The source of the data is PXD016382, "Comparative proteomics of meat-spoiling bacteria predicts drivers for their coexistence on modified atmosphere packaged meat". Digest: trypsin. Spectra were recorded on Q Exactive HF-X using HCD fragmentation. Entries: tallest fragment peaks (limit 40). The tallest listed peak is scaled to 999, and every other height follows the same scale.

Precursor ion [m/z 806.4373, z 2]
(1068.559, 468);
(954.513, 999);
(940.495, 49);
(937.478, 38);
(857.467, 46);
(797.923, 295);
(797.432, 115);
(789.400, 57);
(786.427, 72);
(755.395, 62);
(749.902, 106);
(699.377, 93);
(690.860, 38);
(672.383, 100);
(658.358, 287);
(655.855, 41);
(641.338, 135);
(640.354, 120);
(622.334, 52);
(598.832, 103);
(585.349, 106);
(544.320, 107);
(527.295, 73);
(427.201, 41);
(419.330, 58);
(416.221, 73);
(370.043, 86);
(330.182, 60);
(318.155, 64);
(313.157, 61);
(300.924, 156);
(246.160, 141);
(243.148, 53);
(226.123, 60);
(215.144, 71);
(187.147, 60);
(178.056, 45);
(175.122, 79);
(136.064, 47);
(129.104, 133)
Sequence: LTSNKNPANSPIEAR
Est. probability: 99%
Other possibilities: none
Modifications: none; Mass error: +13.9 ppm; Share of listed intensity explained: 81%; Backbone bonds with an ion: 12 of 14; Protein's organism: Carnobacterium divergens; Measured neutral mass: 1610.860 Da; Stretches of unproven order: P11-E13
Peak annotations: 175.122: y1, 187.147: a2, 215.144: b2, 243.148: int(NK), 246.160: y2, 330.182: int(SNK), 416.221: b4, 527.295: b5-NH3, 544.320: b5, 585.349: y5, 598.832: y11++, 640.354: b6-H2O, 641.338: b6-NH3, 655.855: y12++, 658.358: b6, 672.383: y6, 690.860: y13-NH3++, 699.377: y13++, 749.902: y14++, 786.427: y7, 797.432: precursor-H2O++, 797.923: precursor-NH3++, 857.467: y8, 937.478: y9-NH3, 940.495: b9, 954.513: y9, 1068.559: y10